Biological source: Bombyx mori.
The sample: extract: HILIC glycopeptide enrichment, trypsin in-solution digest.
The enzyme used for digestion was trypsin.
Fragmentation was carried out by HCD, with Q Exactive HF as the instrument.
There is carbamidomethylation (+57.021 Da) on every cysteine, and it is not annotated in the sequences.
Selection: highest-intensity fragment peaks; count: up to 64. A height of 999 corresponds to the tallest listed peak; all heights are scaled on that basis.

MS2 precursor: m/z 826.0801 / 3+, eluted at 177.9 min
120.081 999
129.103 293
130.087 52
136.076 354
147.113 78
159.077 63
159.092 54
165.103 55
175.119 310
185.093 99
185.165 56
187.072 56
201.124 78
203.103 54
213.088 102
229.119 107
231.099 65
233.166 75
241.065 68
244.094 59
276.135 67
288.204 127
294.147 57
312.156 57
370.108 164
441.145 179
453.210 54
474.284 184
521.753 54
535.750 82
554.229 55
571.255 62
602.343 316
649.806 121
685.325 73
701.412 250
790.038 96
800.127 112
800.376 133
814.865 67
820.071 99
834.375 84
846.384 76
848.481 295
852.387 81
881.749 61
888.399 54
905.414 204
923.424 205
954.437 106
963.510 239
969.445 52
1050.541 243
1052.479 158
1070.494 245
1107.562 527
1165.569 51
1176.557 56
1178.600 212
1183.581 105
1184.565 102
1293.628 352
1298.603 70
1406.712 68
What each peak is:
immonium F 120.081
int(DA-CO) 159.077
immonium W 159.092
y1 175.119
int(DA) 187.072
int(TV) 201.124
a2 203.103
b2-H2O 213.088
int(VE) 229.119
b2 231.099
int(DAG) 244.094
y2 288.204
b3-H2O 312.156
b8-H2O^2 453.210
y3 474.284
b9^2 535.750
y4 602.343
b11^2 649.806
b12^2 685.325
y5 701.412
b15^2 814.865
precursor-H2O^3 820.071
b7-H2O 834.375
y6 848.481
b7 852.387
b16^2 888.399
b8-H2O 905.414
b8 923.424
y7 963.510
y8 1050.541
b9-H2O 1052.479
b9 1070.494
y9 1107.562
b10-H2O 1165.569
y10 1178.600
b10 1183.581
y11 1293.628
b11 1298.603
y12 1406.712
Possible peptides:
* ETVEQHQAFIDAGSDFVQWIR	99%
Modified residues: none
Molecular formula: C111H162N30O35
Theoretical neutral mass: 2475.1819 Da
Share of listed intensity explained: 72%
Observed mass: 2475.218 Da